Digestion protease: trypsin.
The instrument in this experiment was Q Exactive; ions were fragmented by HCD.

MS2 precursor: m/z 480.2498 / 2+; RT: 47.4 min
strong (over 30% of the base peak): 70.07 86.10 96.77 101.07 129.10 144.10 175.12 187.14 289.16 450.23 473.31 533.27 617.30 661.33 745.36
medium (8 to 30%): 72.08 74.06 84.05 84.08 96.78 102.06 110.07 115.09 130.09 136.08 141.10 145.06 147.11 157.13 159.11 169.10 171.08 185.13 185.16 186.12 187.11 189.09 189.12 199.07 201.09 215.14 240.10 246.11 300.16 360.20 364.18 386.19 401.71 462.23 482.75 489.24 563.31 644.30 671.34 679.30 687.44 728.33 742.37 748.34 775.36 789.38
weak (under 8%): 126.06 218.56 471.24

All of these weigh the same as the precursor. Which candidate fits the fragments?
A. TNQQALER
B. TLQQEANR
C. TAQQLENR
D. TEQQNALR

The answer is TLQQEANR, option B.

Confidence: very strong, 99%
Fragment ions: 74.06 [a1]; 84.05 [immonium E-H2O]; 86.10 [immonium L/I]; 101.07 [immonium Q]; 102.06 [immonium E]; 175.12 [y1]; 187.14 [a2]; 215.14 [b2]; 289.16 [y2]; 360.20 [y3]; 364.18 [y6-H2O++]; 489.24 [y4]; 617.30 [y5]; 671.34 [b6]; 728.33 [y6-NH3]; 745.36 [y6]